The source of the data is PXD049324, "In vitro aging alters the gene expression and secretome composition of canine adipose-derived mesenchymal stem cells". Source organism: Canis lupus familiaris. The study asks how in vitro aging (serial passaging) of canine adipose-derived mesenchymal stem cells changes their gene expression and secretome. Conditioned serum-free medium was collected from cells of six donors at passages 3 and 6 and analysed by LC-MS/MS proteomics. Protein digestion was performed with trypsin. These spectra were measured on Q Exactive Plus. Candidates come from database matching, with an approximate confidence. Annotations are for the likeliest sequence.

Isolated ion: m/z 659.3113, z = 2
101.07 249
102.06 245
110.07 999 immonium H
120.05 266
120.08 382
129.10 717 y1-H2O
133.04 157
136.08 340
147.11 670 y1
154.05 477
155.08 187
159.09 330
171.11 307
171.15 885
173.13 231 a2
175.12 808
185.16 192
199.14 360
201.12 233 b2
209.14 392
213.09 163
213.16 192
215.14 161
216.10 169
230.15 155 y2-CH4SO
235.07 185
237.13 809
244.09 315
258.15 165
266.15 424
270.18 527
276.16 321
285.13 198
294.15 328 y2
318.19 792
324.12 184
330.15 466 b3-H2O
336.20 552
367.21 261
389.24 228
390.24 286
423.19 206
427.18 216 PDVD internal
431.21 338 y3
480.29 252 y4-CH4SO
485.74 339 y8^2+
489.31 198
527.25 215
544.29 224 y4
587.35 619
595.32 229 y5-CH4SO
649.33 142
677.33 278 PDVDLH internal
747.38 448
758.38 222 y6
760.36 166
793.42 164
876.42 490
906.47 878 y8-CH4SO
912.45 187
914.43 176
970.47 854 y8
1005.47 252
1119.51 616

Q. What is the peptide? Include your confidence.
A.
1) ISM[Oxidation]PDVDLHM[Oxidation]K (confidence 99%)
Probable co-eluting peptide: VVNEEC[Carbamidomethyl]PTITR (2+), giving 175.12 [y1], 199.14 [b2], 587.35 [y5], 747.38 [y6], 876.42 [y7], 1005.47 [y8], 1119.51 [y9]